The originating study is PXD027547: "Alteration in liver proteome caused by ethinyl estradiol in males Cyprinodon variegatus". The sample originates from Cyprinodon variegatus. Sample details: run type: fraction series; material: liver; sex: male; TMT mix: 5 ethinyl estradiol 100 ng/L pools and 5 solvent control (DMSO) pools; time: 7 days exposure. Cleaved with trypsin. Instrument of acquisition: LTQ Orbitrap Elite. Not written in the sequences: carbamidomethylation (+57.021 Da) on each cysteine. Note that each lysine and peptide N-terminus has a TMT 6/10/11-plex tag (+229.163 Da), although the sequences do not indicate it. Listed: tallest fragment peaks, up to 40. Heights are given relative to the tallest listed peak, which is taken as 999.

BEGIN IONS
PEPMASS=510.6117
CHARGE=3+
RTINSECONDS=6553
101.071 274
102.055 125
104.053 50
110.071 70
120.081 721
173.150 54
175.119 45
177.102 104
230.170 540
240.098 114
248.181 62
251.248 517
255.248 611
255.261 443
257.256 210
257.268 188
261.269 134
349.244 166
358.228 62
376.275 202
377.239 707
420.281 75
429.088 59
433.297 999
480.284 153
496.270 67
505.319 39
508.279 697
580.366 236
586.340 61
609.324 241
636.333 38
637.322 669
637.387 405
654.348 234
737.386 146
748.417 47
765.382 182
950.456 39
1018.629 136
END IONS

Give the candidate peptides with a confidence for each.
1) FMEQQGFGK (99%)

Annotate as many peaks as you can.
101.071 imm Q | 102.055 imm E | 104.053 imm M | 120.081 imm F | 230.170 tag ion | 349.244 a1 | 376.275 y1 | 377.239 b1 | 433.297 y2 | 480.284 a2 | 508.279 b2 | 580.366 y3 | 609.324 a3 | 637.322 b3 | 637.387 y4 | 737.386 a4 | 748.417 y5-NH3 | 765.382 b4 | 950.456 b6

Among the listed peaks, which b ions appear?
b1, b2, b3, b4 and b6.

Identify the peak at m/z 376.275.
m/z 376.275 is labelled y1, which refers to the last residue (K), charge 1+.

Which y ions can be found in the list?
y1, y2, y3 and y4.

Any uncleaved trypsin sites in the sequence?
No, none.